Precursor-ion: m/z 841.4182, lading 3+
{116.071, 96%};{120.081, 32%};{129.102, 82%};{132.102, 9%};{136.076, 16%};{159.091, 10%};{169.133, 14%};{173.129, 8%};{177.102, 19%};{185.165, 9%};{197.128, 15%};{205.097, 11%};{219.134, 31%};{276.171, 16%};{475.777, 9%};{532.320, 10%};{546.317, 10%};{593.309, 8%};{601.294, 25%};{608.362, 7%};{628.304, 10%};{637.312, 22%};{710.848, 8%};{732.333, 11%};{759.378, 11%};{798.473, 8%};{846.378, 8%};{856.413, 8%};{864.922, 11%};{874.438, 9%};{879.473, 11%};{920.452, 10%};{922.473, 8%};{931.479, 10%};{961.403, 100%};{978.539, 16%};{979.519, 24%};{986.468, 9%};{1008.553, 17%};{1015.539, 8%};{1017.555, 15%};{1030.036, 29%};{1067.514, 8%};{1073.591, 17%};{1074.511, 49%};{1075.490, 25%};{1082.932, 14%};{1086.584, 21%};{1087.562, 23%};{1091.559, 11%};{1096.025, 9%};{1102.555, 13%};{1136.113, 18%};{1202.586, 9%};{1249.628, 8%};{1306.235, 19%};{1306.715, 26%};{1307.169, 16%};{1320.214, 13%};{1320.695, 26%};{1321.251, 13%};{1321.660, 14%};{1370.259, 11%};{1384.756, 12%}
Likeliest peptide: RSEIDMNDIKAFYQKMYGISL (0.99)
PTMs: none; Error: -0.7 ppm; Intensity explained: 29%; Bonds covered: 13 of 20; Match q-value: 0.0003; Protein: Annexin A1 (ANXA1, P04083); Protein positions: 303-323; Species: Homo sapiens
Matched peaks:
120.081 F immonium
132.102 y1
136.076 Y immonium
219.134 y2
601.294 b5
628.304 b11-H2O++
637.312 b11++
710.848 b12++
732.333 b6
846.378 b7
856.413 b14++
920.452 b15++
922.473 y8-NH3
961.403 b8
1067.514 b17++
1096.025 b18++
1102.555 y9
1202.586 b10
1249.628 y10

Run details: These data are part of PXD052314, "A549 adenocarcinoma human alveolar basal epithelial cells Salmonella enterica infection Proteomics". Species in the dataset: Escherichia coli and Homo sapiens. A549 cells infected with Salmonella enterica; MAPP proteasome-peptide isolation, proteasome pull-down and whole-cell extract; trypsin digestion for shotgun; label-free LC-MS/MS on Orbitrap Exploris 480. Sample conditions: strain: A549; material: cells. Measurement was carried out with no protease digestion. Fragmentation was carried out by HCD, with Orbitrap Exploris 480 as the instrument.